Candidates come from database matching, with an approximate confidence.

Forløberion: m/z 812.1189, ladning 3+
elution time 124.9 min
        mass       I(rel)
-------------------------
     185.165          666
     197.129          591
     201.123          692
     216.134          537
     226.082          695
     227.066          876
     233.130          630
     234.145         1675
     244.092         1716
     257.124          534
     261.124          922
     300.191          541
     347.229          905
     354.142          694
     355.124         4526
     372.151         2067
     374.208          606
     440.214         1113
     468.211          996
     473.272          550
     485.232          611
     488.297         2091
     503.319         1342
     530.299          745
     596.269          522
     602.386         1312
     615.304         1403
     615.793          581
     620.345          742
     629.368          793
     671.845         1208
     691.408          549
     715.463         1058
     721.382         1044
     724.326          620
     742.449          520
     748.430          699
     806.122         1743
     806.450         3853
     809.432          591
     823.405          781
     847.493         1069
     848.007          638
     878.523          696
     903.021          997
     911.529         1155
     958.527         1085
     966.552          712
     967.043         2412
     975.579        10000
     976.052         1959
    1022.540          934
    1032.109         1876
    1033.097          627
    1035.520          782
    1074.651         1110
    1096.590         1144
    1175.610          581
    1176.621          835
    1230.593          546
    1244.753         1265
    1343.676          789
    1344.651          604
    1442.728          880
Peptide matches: {"QDQIQQVVNHGLVPYLVGVLSK": "very high"}
Mods: none
Molecular formula: C110H180N30O32
Calculated mass: 2433.3380 Da
Error: -1.3 ppm
Matched intensity: 82%
Backbone bonds with an ion: 16 of 21
Source protein: Importin subunit alpha (Kpna2, G3HCT1)
Species: Cricetulus griseus
Observed mass: 2433.335 Da
Ions assigned: {"y2": 234.145, "y3": 347.229, "y5": 503.319, "y6": 602.386, "y7": 715.463, "y8": 878.523, "y9": 975.579, "y9^2": 488.297, "y10": 1074.651, "y12": 1244.753, "y13^2": 691.408, "y14^2": 748.430, "y16^2": 847.493, "y17^2": 911.529, "y19^2": 1032.109, "b2": 244.092, "b3": 372.151, "b4": 485.232, "y2-18": 216.134, "y17-17^2": 903.021, "y18-18^2": 966.552, "y18-17^2": 967.043, "b2-18": 226.082, "b2-17": 227.066, "b3-18": 354.142, "b3-17": 355.124, "b4-17": 468.211, "b5-17": 596.269, "b6-17": 724.326, "b7-17": 823.405, "b9-18": 1035.520, "b11-17": 1230.593, "b11-18^2": 615.304, "b11-17^2": 615.793, "b12-17": 1343.676, "b12-18^2": 671.845, "b13-17": 1442.728, "b13-18^2": 721.382, "p-18^3": 806.122, "p-17^3": 806.450, "int VP": 197.129, "int LS": 201.123, "int QQ": 257.124, "int PY": 261.124, "int VLS": 300.191, "int PYL": 374.208, "int LVPY": 473.272}

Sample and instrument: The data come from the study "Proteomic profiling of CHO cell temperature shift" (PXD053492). Species: Cricetulus griseus. Peptides were produced with trypsin as the protease. Instrument and fragmentation method: Orbitrap Eclipse, HCD.